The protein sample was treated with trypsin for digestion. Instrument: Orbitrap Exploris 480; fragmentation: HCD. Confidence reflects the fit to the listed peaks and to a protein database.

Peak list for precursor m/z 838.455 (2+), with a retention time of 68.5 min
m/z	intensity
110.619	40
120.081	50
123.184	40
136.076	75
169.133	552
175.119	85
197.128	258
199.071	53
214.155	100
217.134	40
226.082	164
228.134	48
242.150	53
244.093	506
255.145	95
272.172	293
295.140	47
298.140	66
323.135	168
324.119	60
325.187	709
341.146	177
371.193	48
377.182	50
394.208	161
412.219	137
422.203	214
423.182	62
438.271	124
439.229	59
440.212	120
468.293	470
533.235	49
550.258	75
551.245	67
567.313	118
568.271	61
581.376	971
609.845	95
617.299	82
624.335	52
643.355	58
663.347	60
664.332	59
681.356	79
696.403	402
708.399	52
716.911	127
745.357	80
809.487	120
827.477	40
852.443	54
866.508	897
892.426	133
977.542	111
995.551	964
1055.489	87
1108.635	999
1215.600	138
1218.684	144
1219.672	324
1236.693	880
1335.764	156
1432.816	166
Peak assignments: 175.119: y1 +R, 272.172: y2 +P, 468.293: y4 +PV, 581.376: y5 +L, 696.403: y6 +D, 809.487: y7 +I, 866.508: y8 +G, 995.551: y9 +E, 1108.635: y10 +L, 1236.693: y11 +Q, 1335.764: y12 +V, 1432.816: y13 +P, 716.911: y13²⁺, 244.093: b2 +EN, 341.146: b3 +P, 440.212: b4 +V, 568.271: b5 +Q, 681.356: b6 +L, 255.145: y2-NH3, 977.542: y9-H2O, 1218.684: y11-H2O, 1219.672: y11-NH3, 609.845: y11-H2O²⁺, 708.399: y13-NH3²⁺, 226.082: b2-H2O, 323.135: b3-H2O, 324.119: b3-NH3, 422.203: b4-H2O, 423.182: b4-NH3, 550.258: b5-H2O, 551.245: b5-NH3, 663.347: b6-H2O, 664.332: b6-NH3, 412.219: a4, 169.133: int. PV-CO, 197.128: int. PV, 214.155: int. QL-CO, 228.134: int. VQ, 242.150: int. QL, 325.187: int. PVQ, 371.193: int. QLE, 438.271: int. PVQL, 439.229: int. NPVQ, 567.313: int. PVQLE, 624.335: int. PVQLEG
ID: ENPVQLEGIDLPVPR [confident]
Mods: none
Calculated monoisotopic mass: 1674.8941 Da
Share of listed intensity explained: 90%
Order not fixed by the main ion series: E1-N2, P12-V13
Apparently also in the isolation window: RIPFEIAASDDPFYFQANQER/3 at m/z 838.74, with 617.299: y5, 643.355: b5, 745.357: y6, 827.477: b7, 892.426: y7, 1055.489: y8, 1215.600: b11